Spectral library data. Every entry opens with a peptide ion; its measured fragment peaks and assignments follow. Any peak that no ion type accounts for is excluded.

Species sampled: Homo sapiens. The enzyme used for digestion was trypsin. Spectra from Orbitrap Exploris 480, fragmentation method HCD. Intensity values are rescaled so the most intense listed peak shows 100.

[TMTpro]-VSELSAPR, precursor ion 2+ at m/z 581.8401
112.087 ... 12 [immonium R-NH3]; 158.092 ... 16 [y1-NH3]; 175.119 ... 50 [y1]; 255.145 ... 55 [y2-NH3]; 272.171 ... 20 [y2]; 305.214 ... 100 [whole tag]; 376.288 ... 11 [a1]; 404.282 ... 20 [b1]
430.240 ... 9 [y4]; 543.324 ... 35 [y5]; 620.357 ... 27 [b3]; 733.441 ... 19 [b4]; 759.398 ... 25 [y7]; 802.461 ... 18 [b5-H2O]; 820.474 ... 21 [b5]; 891.511 ... 18 [b6]
Reliability: very strong

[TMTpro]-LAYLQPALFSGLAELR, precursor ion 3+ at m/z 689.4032
120.081 ... 16 [immonium F]; 136.076 ... 6 [immonium Y]; 141.102 ... 9 [PA-CO internal]; 157.133 ... 20 [AL-CO internal]; 169.097 ... 21 [PA internal]; 175.119 ... 13 [y1]; 185.128 ... 23 [AL internal]; 242.149 ... 10 [LQ internal]
282.181 ... 13 [PAL internal]; 288.203 ... 11 [y2]; 305.214 ... 10 [whole tag]; 624.403 ... 6 [a3]; 652.398 ... 69 [b3]; 658.388 ... 15 [y6]; 737.487 ... 7 [a4]; 745.419 ... 21 [y7]
765.482 ... 12 [b4]; 892.487 ... 34 [y8]; 893.543 ... 7 [b5]; 1005.572 ... 18 [y9]; 1076.608 ... 13 [y10]; 1173.661 ... 100 [y11]
Reliability: very strong

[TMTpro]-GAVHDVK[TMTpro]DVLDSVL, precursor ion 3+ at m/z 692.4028
110.071 ... 63 [immonium H]; 305.214 ... 11 [whole tag]; 335.203 ... 33 [b4^2]; 392.716 ... 100 [b5^2]; 433.272 ... 22 [b2]; 442.250 ... 15 [b6^2]; 504.346 ... 8 [a3]; 532.340 ... 72 [b3]
647.404 ... 13 [DVK[TMTpro] internal]; 658.400 ... 8 [b7^2]; 669.399 ... 7 [b4]; 715.914 ... 22 [b8^2]; 762.430 ... 21 [DVK[TMTpro]D internal]; 765.448 ... 7 [b9^2]; 784.425 ... 15 [b5]; 879.504 ... 12 [b11^2]
883.492 ... 7 [b6]
Reliability: very strong